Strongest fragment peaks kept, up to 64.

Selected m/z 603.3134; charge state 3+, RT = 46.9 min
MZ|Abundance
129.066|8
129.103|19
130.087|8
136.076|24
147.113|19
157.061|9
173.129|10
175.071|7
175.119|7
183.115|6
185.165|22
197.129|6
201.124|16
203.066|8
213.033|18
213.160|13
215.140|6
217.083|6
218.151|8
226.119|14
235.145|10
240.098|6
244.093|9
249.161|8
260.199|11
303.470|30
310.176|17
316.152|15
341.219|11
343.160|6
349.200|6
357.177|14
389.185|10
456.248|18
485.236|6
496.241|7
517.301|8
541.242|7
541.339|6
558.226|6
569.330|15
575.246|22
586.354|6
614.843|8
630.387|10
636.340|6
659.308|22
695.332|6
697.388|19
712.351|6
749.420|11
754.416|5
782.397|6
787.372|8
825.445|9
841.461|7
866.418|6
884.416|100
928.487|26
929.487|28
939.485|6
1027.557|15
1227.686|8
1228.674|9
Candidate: IVQDLQQVPQYADYK
Est. probability: 99%
Mods: none
Monoisotopic mass: 1806.9152 Da
Mass error: +1.7 ppm
Intensity explained: 48%
Bonds covered: 11 of 14
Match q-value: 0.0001
Peaks accounted for:
y1 147.11
y2 310.18
y4 496.24
y5 659.31
y7 884.42
b2 213.16
b3 341.22
b4 456.25
b5 569.33
b6 697.39
b7 825.45
y1-H2O 129.10
y1-NH3 130.09
a2 185.17
a5 541.34
internal VQD 343.16
internal QDL 357.18
internal PQY 389.19
internal QDLQ 485.24
internal PQYAD 575.25
imm(Y) 136.08

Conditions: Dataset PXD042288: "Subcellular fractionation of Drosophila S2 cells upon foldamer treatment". The sample was taken from Drosophila melanogaster. The sample: material: cultured cells; medium: Schneider's Drosophila medium; time: 48 h. Cleavage enzyme: trypsin. Spectra from Q Exactive HF, fragmentation method HCD.